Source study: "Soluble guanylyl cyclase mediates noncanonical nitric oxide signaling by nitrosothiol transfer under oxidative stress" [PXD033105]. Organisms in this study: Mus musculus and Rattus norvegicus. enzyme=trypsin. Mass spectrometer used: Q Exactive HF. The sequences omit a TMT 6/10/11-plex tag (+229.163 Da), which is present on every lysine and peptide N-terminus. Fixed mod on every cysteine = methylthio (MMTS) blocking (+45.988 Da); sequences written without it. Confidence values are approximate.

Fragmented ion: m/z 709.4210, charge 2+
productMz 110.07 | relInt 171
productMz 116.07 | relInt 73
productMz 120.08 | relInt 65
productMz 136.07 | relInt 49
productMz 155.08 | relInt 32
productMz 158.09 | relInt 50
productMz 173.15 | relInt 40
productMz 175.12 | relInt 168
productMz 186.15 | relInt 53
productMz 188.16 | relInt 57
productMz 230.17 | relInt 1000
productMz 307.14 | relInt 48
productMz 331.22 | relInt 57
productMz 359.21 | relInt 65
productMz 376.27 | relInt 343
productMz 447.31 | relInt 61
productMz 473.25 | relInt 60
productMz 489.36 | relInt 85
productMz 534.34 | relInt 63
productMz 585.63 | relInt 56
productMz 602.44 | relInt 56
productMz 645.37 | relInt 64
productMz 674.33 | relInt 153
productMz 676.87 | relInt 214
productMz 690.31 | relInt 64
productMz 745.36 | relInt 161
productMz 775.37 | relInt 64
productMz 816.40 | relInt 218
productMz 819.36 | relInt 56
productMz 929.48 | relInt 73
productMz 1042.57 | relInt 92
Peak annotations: whole tag at 230.17 | a1+ at 331.22 | b1+ at 359.21 | y1+ at 376.27 | b2+ at 473.25 | y2+ at 489.36 | y3+ at 602.44 | b4+ at 674.33 | b5+ at 745.36 | b6+ at 816.40 | b7+ at 929.48 | b8+ at 1042.57
Sequence: ENSNAAIIK [high, 99%]
PTMs: only the fixed ones
Chemical formula: C56[13C]8H110N14[15N]2O19
Calculated mass: 1416.8342 Da
Matched intensity: 62%
Backbone bonds with an ion: 7 of 8
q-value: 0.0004
Precursor neutral mass: 1416.827 Da